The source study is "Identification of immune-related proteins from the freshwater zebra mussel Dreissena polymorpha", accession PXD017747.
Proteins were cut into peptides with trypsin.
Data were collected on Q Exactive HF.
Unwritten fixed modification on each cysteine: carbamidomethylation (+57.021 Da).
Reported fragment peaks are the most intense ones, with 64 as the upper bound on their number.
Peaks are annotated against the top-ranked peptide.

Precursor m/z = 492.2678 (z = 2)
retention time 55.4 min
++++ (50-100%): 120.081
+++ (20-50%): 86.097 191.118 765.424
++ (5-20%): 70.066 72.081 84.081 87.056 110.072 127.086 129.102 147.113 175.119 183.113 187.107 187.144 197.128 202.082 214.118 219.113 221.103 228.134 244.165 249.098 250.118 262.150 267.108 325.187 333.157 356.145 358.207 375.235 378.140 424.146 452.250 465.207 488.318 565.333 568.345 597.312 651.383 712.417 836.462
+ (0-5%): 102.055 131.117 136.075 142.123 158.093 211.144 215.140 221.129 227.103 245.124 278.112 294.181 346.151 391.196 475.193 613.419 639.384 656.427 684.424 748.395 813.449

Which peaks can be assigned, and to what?
86.10 [imm. L/I], 87.06 [imm. N], 120.08 [imm. F], 136.08 [imm. Y], 158.09 [y1-NH3], 175.12 [y1], 191.12 [a2], 219.11 [b2], 245.12 [y2-NH3], 250.12 [internal NY-CO], 262.15 [y2], 278.11 [internal NY], 333.16 [b3], 358.21 [y3-NH3], 375.24 [y3], 391.20 [internal NYL], 488.32 [y4], 651.38 [y5], 748.40 [y6-NH3], 765.42 [y6], 836.46 [y7]

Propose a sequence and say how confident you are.
1) FANYLLSR	very high, 99%

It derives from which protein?
Dolichyl-diphosphooligosaccharide--protein glycosyltransferase subunit 2 (DPMN_069810, A0A9D3YZQ2), residues 233 to 240.

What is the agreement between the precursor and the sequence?
The theoretical value, m/z 492.2691, yields a relative error of -2.6 ppm.